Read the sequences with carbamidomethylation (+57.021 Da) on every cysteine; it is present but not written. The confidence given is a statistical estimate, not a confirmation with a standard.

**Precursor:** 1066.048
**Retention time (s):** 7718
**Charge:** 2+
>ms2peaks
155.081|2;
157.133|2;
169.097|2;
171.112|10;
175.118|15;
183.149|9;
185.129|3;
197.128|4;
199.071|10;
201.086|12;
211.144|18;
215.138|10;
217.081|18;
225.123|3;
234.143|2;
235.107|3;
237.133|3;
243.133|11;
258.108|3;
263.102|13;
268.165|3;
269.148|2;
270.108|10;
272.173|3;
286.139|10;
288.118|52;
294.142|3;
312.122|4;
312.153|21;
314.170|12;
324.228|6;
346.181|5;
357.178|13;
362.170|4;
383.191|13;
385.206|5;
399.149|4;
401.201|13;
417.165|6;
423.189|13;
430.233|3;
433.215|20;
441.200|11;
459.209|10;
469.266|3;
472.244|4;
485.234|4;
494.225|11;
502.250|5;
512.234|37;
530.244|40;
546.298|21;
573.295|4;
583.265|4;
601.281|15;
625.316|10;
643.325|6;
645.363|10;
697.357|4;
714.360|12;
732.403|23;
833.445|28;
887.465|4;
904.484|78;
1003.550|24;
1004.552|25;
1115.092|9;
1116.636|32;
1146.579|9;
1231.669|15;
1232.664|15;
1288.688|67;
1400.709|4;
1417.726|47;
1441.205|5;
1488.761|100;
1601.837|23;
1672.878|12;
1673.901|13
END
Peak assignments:
  175.12 y1
  346.18 y3
  433.22 y4
  546.30 y5
  645.36 y6
  732.40 y7
  833.45 y8
  904.48 y9
  1003.55 y10
  1116.64 y11
  1231.67 y12
  1288.69 y13
  1417.73 y14
  1488.76 y15
  1601.84 y16
  1672.88 y17
  243.13 b2
  459.21 b4
  530.24 b5
  643.33 b6
  714.36 b7
  887.47 y9-NH3
  1400.71 y14-NH3
  225.12 b2-H2O
  312.15 b3-H2O
  441.20 b4-H2O
  512.23 b5-H2O
  625.32 b6-H2O
  215.14 a2
  502.25 a5
  157.13 int AI-CO
  171.11 int VA
  185.13 int AI
  199.07 int SE-H2O
  201.09 int EA
  217.08 int SE
  258.11 int AEG
  270.11 int SEA-H2O
  286.14 int GDL
  288.12 int SEA
  314.17 int EAI
  385.21 int EAIA
  401.20 int LSEA
  1004.55 y10 M+1
  1232.66 y12 M+1
Candidate: ELSEAIAEGDLVATSVLSGNR (prob. 0.50); else EISEAIAEGDLVATSVLSGNR (prob. 0.50)
These differ only by I and L, which have the same mass.

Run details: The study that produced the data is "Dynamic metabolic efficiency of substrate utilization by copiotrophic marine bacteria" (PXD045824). Organisms in this study: Alteromonas macleodii and Ruegeria pomeroyi DSS-3. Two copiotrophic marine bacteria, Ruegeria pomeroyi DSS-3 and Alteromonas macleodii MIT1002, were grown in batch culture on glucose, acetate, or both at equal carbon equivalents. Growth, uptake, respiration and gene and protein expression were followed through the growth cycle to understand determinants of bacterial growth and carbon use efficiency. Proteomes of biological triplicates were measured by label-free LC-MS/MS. Recorded for this sample: strain: DSS-3; material: cells; medium: acetate. The enzyme used for digestion was trypsin. MS instrument: Orbitrap Fusion.